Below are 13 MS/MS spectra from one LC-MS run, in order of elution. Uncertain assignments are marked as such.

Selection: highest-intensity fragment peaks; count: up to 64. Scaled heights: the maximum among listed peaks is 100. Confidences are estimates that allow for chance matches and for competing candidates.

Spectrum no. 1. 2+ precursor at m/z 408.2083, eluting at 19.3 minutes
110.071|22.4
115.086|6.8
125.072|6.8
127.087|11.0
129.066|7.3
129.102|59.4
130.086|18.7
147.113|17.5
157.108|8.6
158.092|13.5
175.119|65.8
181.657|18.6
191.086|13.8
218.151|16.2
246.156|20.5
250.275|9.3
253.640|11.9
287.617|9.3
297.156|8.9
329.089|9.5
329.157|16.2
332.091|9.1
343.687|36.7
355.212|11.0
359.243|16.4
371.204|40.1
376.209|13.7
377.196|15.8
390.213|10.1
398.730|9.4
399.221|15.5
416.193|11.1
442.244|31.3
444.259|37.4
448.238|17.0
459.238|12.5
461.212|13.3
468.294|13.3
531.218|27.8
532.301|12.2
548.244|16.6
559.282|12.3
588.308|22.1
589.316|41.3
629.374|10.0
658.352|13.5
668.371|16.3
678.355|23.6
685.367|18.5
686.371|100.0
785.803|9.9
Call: M[Oxidation]AELHAK
Assignment confidence: very likely
PTMs: oxidation on M1 | Formula: C34H58N10O11S | Monoisotopic mass: 814.4007 Da | Intensity explained: 21% | From protein: Probable succinate dehydrogenase [iron-sulfur subunit] (Succinic dehydrogenase) (Rv0248c, O53670) | Taxon: Mycobacterium tuberculosis | Order not fixed by the main ion series: A2-E3
Fragment ions:
110.07  imm H
129.10  y1-H2O
130.09  y1-NH3
147.11  y1
191.09  a2
218.15  y2
355.21  y3
376.21  precursor-CH4SO^2+
461.21  b4
468.29  y4
668.37  y6
Likely interfering peptide: RGDSDQDAMAR [z=3] - y1 175.12, y2 246.16, b3 329.16, y3 377.20, b4 416.19, y4 448.24, b5 531.22

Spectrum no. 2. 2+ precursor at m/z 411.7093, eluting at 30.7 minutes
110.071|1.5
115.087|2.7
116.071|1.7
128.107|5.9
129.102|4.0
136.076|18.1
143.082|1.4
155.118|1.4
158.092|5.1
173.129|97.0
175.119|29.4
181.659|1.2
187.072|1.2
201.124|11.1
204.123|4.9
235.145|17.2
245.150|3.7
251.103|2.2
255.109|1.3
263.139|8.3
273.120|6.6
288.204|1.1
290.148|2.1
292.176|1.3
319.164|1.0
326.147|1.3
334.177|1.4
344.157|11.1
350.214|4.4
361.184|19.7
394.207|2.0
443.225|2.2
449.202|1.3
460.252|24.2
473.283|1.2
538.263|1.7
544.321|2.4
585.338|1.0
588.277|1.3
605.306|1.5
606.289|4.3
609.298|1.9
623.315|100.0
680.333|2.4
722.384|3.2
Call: AAAATFDR
Assignment confidence: very likely
PTMs: none | Formula: C35H55N11O12 | Monoisotopic mass: 821.4032 Da | Intensity explained: 13% | From protein: Arginine biosynthesis bifunctional protein ArgJ (argJ, P9WPZ3) | Taxon: Mycobacterium tuberculosis | Order not fixed by the main ion series: T5-F6
Fragment ions:
115.09  a2
143.08  b2
158.09  y1-NH3
175.12  y1
273.12  y2-NH3
290.15  y2
538.26  y4
609.30  y5
680.33  y6
Likely interfering peptide: TVYVADR [z=2] - b2 201.12, y3 361.18, y4 460.25, y5 623.32, y6 722.38

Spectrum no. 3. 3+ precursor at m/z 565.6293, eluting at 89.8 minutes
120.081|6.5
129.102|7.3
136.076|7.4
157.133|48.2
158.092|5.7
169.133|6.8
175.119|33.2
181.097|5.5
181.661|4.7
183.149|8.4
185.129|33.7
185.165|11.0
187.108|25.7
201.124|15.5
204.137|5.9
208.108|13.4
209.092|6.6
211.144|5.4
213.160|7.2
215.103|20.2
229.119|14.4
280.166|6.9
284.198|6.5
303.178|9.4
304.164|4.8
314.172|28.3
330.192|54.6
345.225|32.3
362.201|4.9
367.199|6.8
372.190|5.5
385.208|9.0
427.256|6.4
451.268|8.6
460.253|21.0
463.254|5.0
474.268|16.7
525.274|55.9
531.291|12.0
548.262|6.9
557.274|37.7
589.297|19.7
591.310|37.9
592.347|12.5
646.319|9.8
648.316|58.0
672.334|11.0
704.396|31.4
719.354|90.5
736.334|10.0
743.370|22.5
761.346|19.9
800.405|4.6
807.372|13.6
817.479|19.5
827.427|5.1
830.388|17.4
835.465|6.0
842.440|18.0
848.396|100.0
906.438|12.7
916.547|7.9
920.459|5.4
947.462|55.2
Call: VPPIAGGVSGVDDAGVER
Assignment confidence: very likely
PTMs: none | Formula: C72H119N21O26 | Monoisotopic mass: 1693.8635 Da | Intensity explained: 11% | From protein: Sulfate/thiosulfate import ATP-binding protein CysA (cysA, P9WQM1) | Taxon: Mycobacterium tuberculosis | Order not fixed by the main ion series: V1-G7, V8-G10, G15-V16
Fragment ions:
158.09  y1-NH3
169.13  a2
175.12  y1
304.16  y2
460.25  y4
531.29  y5
592.35  b7
646.32  y6
761.35  y7
835.47  b10
Likely interfering peptide: DVVLLGATGTGK [z=2] - y2 204.14, b2 215.10, b3 314.17, b4 427.26, y5 463.25, y7 591.31, y8 704.40, y9 817.48, y10 916.55

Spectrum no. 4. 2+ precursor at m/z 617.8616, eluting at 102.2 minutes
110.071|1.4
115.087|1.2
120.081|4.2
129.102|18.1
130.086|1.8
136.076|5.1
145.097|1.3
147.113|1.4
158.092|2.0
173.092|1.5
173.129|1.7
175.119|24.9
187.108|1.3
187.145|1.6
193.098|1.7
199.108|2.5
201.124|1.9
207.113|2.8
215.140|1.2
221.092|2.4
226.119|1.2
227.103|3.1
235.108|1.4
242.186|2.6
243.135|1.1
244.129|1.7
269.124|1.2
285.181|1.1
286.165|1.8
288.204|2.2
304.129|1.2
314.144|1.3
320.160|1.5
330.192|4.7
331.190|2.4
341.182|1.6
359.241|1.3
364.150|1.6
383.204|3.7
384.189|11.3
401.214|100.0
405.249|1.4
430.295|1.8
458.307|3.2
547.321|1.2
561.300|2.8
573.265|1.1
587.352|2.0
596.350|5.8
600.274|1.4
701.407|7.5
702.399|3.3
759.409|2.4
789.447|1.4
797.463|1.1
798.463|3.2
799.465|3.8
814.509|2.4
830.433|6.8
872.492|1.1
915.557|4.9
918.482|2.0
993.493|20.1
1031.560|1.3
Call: YGVTLTVRPTK
Assignment confidence: very likely
PTMs: none | Formula: C56H95N15O16 | Monoisotopic mass: 1233.7081 Da | Intensity explained: 13% | From protein: Uncharacterized protein Rv1546 (Rv1546, P9WLU7) | Taxon: Mycobacterium tuberculosis | Order not fixed by the main ion series: Y1-G2, L5-T10
Fragment ions:
129.10  y1-H2O
130.09  y1-NH3
136.08  imm Y
147.11  y1
193.10  a2
221.09  b2
320.16  b3
814.51  y7
872.49  b8-H2O
915.56  y8

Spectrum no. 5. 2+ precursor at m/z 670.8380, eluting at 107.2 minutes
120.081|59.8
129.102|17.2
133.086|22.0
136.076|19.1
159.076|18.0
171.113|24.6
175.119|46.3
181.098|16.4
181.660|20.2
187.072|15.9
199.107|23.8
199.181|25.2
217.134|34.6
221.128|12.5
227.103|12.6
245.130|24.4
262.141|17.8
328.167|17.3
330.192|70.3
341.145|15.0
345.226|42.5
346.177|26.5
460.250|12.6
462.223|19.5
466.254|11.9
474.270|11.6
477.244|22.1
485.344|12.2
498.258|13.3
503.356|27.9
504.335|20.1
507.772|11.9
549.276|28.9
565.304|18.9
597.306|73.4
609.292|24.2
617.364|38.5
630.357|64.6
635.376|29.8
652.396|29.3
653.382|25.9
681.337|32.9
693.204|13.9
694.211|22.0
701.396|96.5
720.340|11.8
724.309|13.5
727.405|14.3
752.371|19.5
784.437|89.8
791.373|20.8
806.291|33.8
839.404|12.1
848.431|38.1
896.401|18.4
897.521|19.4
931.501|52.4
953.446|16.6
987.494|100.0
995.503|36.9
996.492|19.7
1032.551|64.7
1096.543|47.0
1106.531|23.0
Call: FPTFM[Oxidation]AGIDAVR
Assignment confidence: near certain
PTMs: oxidation on M5 | Formula: C61H93N15O17S | Monoisotopic mass: 1339.6595 Da | Intensity explained: 46% | From protein: Putative pterin-4-alpha-carbinolamine dehydratase (Rv1159A, P9WI93) | Taxon: Mycobacterium tuberculosis | Order not fixed by the main ion series: G7-I8, A10-V11
Fragment ions:
120.08  imm F
175.12  y1
217.13  a2
245.13  b2
328.17  b3-H2O
345.23  y3
346.18  b3
460.25  y4
466.25  y9-CH4SO^2+
498.26  y9^2+
565.30  y11-CH4SO^2+
597.31  y11^2+
630.36  y6
701.40  y7
784.44  y8-CH4SO
848.43  y8
931.50  y9-CH4SO
995.50  y9
1032.55  y10-CH4SO
1096.54  y10

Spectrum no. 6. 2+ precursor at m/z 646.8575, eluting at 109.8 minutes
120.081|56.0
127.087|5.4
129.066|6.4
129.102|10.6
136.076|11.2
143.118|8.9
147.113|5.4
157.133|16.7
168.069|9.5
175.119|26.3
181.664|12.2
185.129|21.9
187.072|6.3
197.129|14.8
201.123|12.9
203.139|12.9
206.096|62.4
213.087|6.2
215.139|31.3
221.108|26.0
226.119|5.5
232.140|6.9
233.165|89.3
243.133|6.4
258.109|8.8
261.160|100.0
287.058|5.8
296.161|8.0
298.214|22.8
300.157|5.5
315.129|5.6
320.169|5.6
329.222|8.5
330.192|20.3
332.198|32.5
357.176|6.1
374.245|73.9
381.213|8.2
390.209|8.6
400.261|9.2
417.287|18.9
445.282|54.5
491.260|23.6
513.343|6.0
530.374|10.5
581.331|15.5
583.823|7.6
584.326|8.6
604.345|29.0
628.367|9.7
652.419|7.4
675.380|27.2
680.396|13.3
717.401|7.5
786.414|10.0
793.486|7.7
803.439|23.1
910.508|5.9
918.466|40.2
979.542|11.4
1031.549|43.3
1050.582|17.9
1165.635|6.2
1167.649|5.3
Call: EIAGELVSLYAK
Assignment confidence: very likely
PTMs: none | Formula: C59H97N13O19 | Monoisotopic mass: 1291.7024 Da | Intensity explained: 13% | From protein: Transcription-repair-coupling factor (mfd, P9WMQ5) | Taxon: Mycobacterium tuberculosis | Order not fixed by the main ion series: E1-I2, G4-E5, S8-L9, Y10-A11
Fragment ions:
129.10  y1-H2O
136.08  imm Y
147.11  y1
201.12  y2-NH3
215.14  a2
243.13  b2
296.16  b3-H2O
381.21  y3
581.33  y5
680.40  y6
793.49  y7
979.54  y9
1050.58  y10
Likely interfering peptide: FLLDQAITSAGR [z=2] - y1 175.12, y2 232.14, b2 261.16, b3 374.25, y4 390.21, y5 491.26, y6 604.35, y7 675.38, y8 803.44, y9 918.47, y10 1031.55

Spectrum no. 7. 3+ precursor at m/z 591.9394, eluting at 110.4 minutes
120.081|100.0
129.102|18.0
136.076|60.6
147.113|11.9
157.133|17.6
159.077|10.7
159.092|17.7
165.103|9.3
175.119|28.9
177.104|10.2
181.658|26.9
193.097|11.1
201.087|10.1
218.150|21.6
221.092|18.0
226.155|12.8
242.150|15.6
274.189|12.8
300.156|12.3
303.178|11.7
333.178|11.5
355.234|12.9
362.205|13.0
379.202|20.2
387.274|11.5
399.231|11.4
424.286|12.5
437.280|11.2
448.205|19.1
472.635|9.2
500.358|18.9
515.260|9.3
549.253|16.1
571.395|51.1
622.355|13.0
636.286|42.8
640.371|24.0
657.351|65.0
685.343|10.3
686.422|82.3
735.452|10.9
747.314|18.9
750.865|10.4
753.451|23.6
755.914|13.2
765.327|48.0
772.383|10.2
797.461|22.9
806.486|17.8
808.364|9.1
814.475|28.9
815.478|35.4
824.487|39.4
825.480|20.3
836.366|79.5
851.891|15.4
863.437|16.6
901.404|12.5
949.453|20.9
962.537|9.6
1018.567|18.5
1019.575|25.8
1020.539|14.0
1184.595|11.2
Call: ASDMWGPKEDPAWQR
Assignment confidence: very likely
PTMs: none | Formula: C78H112N22O24S | Monoisotopic mass: 1772.7941 Da | Intensity explained: 15% | From protein: Diacylglycerol acyltransferase/mycolyltransferase Ag85A (fbpA, P9WQP3) | Taxon: Mycobacterium tuberculosis | Order not fixed by the main ion series: W5-P7, P11-W13
Fragment ions:
159.08  b2
159.09  imm W
175.12  y1
303.18  y2
515.26  y8^2+
657.35  y5
685.34  y11^2+
750.87  y12^2+
772.38  y6
808.36  y13^2+
851.89  y14^2+
901.40  y7

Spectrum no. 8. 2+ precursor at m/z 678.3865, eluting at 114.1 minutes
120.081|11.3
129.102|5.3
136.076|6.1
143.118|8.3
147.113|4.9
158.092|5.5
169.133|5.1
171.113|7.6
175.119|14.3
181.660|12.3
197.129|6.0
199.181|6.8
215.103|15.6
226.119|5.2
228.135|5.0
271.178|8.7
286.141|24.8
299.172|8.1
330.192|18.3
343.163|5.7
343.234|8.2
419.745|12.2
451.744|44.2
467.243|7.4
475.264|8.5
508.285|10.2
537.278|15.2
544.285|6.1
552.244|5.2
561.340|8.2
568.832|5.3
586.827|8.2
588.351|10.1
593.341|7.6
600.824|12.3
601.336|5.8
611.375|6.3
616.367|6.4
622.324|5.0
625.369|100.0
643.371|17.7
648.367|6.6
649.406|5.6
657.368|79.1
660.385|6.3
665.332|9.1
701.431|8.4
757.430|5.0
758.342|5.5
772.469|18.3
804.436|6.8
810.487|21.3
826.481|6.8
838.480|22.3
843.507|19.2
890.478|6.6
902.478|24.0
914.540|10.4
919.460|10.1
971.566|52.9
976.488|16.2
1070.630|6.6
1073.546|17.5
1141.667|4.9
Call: VDAVGAAALLSAAAR
Assignment confidence: near certain
PTMs: none | Formula: C58H102N18O19 | Monoisotopic mass: 1354.7569 Da | Intensity explained: 26% | From protein: Bifunctional oligoribonuclease and PAP phosphatase NrnA (nrnA, P71615) | Taxon: Mycobacterium tuberculosis | Order not fixed by the main ion series: V1-D2, S11-A14
Fragment ions:
158.09  y1-NH3
175.12  y1
215.10  b2
228.14  int(AVG)
286.14  b3
299.17  int(AVGA)
343.16  int(DAVG)
475.26  y5
588.35  y6
701.43  y7
772.47  y8
826.48  y9-NH3
843.51  y9
914.54  y10
971.57  y11
1070.63  y12
1141.67  y13

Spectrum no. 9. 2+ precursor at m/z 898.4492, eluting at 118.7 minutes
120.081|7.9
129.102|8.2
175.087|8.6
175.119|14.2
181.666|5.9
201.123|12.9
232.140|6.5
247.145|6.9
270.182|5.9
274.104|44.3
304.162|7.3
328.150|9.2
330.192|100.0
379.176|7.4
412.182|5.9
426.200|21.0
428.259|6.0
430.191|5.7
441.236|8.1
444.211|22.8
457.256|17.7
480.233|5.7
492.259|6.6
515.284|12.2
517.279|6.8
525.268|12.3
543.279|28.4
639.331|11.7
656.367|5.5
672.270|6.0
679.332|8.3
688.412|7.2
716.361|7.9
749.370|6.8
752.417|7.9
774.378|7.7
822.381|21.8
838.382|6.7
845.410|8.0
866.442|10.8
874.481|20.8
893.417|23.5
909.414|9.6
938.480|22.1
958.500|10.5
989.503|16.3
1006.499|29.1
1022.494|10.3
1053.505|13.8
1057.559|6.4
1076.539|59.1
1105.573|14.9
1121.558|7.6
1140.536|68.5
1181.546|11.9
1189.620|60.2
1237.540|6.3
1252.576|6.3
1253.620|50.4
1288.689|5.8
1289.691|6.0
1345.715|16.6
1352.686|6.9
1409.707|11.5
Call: TGDLGVISDGELFIM[Oxidation]GR
Assignment confidence: near certain
PTMs: oxidation on M15 | Formula: C77H126N20O27S | Monoisotopic mass: 1794.8822 Da | Intensity explained: 58% | From protein: Long-chain-fatty-acid--AMP ligase FadD26 (fadD26, P9WQ43) | Taxon: Mycobacterium tuberculosis | Order not fixed by the main ion series: T1-D3, G10-E11
Fragment ions:
120.08  imm F
175.12  y1
232.14  y2
270.18  int(LGV)
274.10  b3
379.18  y3
426.20  b5-H2O
428.26  y4-CH4SO
444.21  b5
492.26  y4
515.28  a6
525.27  b6-H2O
543.28  b6
639.33  y5
656.37  b7
688.41  y6-CH4SO
752.42  y6
874.48  y8-CH4SO
938.48  y8
989.50  y9-CH4SO
1053.51  y9
1076.54  y10-CH4SO
1140.54  y10
1189.62  y11-CH4SO
1253.62  y11
1288.69  y12-CH4SO
1289.69  y12-CH4SO M+1
1345.72  y13-CH4SO
1352.69  y12
1409.71  y13

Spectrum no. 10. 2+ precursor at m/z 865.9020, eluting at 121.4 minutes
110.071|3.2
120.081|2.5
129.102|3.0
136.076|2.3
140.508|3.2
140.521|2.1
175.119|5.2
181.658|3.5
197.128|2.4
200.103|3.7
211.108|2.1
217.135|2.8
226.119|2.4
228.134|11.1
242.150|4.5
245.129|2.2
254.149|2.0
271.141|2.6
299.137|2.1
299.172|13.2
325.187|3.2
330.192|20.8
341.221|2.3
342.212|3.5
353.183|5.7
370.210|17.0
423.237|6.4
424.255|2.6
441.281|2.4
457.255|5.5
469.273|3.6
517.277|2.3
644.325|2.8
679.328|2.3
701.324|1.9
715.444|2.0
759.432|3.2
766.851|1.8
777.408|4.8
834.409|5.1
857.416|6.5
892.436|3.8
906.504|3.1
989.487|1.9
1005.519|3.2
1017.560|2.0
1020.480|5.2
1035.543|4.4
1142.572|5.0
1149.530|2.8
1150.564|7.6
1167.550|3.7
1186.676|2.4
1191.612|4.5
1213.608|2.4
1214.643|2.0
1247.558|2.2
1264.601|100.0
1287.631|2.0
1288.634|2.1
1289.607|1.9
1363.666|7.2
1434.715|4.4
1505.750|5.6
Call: AQDEHDEFAELLASR
Assignment confidence: very likely
PTMs: none | Formula: C73H111N21O28 | Monoisotopic mass: 1729.7907 Da | Intensity explained: 12% | From protein: Arginine deiminase (arcA, P9WQ05) | Taxon: Mycobacterium tuberculosis | Order not fixed by the main ion series: A1-Q2, D3-E4, A9-S14
Fragment ions:
110.07  imm H
120.08  imm F
175.12  y1
200.10  b2
245.13  y2-NH3
644.33  y11^2+
759.43  y7
906.50  y8
1035.54  y9
1150.56  y10
1287.63  y11
1288.63  y11 M+1

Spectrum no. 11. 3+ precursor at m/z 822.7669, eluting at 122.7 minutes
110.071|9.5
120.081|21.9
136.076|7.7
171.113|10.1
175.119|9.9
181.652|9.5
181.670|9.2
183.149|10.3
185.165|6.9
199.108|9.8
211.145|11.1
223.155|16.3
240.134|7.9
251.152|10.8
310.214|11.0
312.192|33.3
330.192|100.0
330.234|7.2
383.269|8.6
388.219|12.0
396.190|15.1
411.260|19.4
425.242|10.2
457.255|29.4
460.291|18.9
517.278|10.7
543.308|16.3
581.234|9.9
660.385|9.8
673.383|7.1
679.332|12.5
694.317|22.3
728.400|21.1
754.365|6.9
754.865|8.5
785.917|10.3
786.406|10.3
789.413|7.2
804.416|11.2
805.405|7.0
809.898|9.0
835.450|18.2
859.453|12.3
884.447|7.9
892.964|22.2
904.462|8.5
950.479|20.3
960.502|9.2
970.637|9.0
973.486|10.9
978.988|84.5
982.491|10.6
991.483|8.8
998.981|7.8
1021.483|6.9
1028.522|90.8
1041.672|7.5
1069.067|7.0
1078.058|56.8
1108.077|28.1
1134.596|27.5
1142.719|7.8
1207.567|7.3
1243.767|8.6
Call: TPIVVGDDVDVVGDLSGRPDTLAR
Assignment confidence: near certain
PTMs: none | Formula: C105H176N30O38 | Monoisotopic mass: 2465.2762 Da | Intensity explained: 48% | From protein: Ribosome small subunit-dependent GTPase A (Rv3228, O05873) | Taxon: Mycobacterium tuberculosis | Order not fixed by the main ion series: T1-P2, V11-D14, L15-D20, T21-A23
Fragment ions:
171.11  a2
175.12  y1
183.15  int(PI-CO)
199.11  b2
211.15  int(PI)
310.21  int(PIV)
312.19  b3
383.27  a4
411.26  b4
460.29  y4
543.31  y10^2+
728.40  y14^2+
785.92  y15^2+
835.45  y16^2+
884.45  y17-NH3^2+
892.96  y17^2+
950.48  y18^2+
978.99  y19^2+
1028.52  y20^2+
1078.06  y21^2+
1134.60  y22^2+

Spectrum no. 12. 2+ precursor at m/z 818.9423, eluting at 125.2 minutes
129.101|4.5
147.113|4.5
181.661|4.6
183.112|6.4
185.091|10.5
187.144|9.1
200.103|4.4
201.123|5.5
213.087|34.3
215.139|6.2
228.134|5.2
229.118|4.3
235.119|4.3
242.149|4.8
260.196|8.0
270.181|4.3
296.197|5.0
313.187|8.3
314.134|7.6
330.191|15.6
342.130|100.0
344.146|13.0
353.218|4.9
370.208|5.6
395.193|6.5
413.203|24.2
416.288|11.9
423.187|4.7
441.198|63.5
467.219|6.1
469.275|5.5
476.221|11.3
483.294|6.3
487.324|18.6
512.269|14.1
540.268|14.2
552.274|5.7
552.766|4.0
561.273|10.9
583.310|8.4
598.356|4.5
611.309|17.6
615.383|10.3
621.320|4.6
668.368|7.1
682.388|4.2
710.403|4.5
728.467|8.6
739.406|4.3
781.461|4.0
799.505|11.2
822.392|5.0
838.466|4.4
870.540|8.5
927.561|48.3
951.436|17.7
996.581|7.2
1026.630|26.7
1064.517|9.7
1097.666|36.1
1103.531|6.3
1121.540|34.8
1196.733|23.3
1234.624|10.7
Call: HPMLAASNELGLVTLA
Assignment confidence: very likely
PTMs: none | Formula: C72H121N19O22S | Monoisotopic mass: 1635.8654 Da | Intensity explained: 16% | From protein: Glycogen phosphorylase (glgP, P9WMW1) | Taxon: Mycobacterium tuberculosis | Order not fixed by the main ion series: H1-P2, M3-A6, S7-N8, V13-A16
Fragment ions:
235.12  b2
467.22  b9-H2O^2+
476.22  b9^2+
552.27  b11-H2O^2+
561.27  b11^2+
621.32  b6
822.39  b8
951.44  b9
1064.52  b10
1103.53  b11-H2O
1121.54  b11
1234.62  b12

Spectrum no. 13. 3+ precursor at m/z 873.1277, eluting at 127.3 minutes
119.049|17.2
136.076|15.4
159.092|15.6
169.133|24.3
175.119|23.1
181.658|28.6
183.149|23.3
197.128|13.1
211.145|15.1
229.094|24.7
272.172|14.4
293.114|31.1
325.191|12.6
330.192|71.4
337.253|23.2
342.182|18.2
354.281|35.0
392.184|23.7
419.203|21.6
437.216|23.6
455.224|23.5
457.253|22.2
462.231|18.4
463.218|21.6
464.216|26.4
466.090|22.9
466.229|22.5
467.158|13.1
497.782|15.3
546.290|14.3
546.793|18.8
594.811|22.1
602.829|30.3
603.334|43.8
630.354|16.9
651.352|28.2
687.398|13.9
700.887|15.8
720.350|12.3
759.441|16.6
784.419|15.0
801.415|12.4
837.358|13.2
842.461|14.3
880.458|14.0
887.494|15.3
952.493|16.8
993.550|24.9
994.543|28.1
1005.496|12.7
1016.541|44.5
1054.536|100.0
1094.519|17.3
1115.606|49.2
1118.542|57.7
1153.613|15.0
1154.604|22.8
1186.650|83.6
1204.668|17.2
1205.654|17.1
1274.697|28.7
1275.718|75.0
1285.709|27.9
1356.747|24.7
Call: IPLYQIHQPNPVVPDSVIM[Oxidation]PGMR
Assignment confidence: likely
Alternative assignments: IPLYQIHQPNPVVPDSVIMPGM[Oxidation]R [long shot]
From protein: Uncharacterized oxidoreductase Rv2298 (Rv2298, P9WQA7) | Taxon: Mycobacterium tuberculosis
Fragment ions (first sequence):
136.08  imm Y
175.12  y1
183.15  a2
211.15  b2
437.22  int(QPNP)
602.83  b10^2+
603.33  b10^2+ M+1
651.35  b11^2+
700.89  b12^2+
720.35  y6
842.46  y8-CH4SO
993.55  b8
1054.54  y10-CH4SO
1118.54  y10
1186.65  b10-H2O

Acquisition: Sample origin: Mycobacterium tuberculosis H37Rv. Protein cleavage by trypsin. The measurements were made on Orbitrap Eclipse.